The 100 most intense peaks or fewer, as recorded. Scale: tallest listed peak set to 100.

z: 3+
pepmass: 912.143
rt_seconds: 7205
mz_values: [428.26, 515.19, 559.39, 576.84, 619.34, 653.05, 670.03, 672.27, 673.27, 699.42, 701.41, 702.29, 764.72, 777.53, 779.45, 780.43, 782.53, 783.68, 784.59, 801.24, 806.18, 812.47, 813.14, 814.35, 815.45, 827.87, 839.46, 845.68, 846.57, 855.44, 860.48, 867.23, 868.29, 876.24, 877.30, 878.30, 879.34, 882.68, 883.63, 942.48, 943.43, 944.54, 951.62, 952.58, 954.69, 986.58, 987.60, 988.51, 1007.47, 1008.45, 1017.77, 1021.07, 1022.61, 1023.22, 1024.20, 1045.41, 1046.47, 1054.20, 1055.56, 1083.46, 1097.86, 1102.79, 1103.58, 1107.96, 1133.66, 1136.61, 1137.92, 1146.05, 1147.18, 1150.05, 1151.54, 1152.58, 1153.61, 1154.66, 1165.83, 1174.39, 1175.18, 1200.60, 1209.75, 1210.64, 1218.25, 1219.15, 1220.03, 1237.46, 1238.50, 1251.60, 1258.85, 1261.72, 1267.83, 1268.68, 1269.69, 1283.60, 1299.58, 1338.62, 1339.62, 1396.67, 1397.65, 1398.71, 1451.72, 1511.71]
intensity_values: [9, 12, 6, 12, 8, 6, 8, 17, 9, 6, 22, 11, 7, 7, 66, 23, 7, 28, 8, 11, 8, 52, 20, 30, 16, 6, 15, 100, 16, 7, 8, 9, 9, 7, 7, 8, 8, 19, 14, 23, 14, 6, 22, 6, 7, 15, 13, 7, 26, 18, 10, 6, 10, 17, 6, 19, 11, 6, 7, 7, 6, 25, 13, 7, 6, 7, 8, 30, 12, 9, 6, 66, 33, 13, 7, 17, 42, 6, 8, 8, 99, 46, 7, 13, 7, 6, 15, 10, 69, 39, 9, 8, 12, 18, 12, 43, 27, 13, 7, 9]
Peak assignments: 428.26: y3 +WGR(+10); 515.19: y4 +S; 701.41: y5 +W; 814.35: y6 +L; 1007.47: y8 +GK(+8); 1136.61: y9 +E; 1237.46: y10 +T; 619.34: y10^2+; 1338.62: y11 +T; 1451.72: y12 +I; 839.46: y14^2+ +LL; 951.62: y16^2+ +HS; 1022.61: y18^2+ +AA; 1102.79: y19^2+ +C(cam); 1146.05: y20^2+ +S; 783.68: y21^3+ +G; 1218.25: y22^2+ +S; 812.47: y22^3+; 1267.83: y23^2+ +V; 845.68: y23^3+; 1283.60: b13; 1396.67: b14 +I; 1017.77: b20^2+; 576.84: b12-H2O^2+; 855.44: b17-H2O^2+; 942.48: y16-H2O^2+ or a10; 702.29: y5 13C; 815.45: y6 13C; 1008.45: y8 13C; 1238.50: y10 13C; 1339.62: y11 13C; 1397.65: b14 13C
Hits:
1) TVVSGSC(cam)AAHSLLITTEGK(+8)LWSWGR(+10) [confident, 99%]
PTMs: carbamidomethylation on C7, a heavy SILAC label on K19 and a heavy SILAC label on R25
Monoisotopic mass: 2733.4027 Da
Explained intensity: 47%
Organism: Homo sapiens
Order not shown by the fragments: T1-V2, H10-S11, G18-K19, W23-R25

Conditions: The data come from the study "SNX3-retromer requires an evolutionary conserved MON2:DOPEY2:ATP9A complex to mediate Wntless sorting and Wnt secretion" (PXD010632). The sample under study is from Homo sapiens. The sample: strain: RPE-1; material: cell lysate; extract: GFP nanotrap immunoprecipitation; silac channels: GFP (light), GFP-SNX3 (medium), GFP-SNX12 (heavy). Proteins were cut into peptides with trypsin. The measurements used LTQ Orbitrap Velos as the mass spectrometer and CID for fragmentation. The fragment scans are low resolution (about ±0.5 m/z).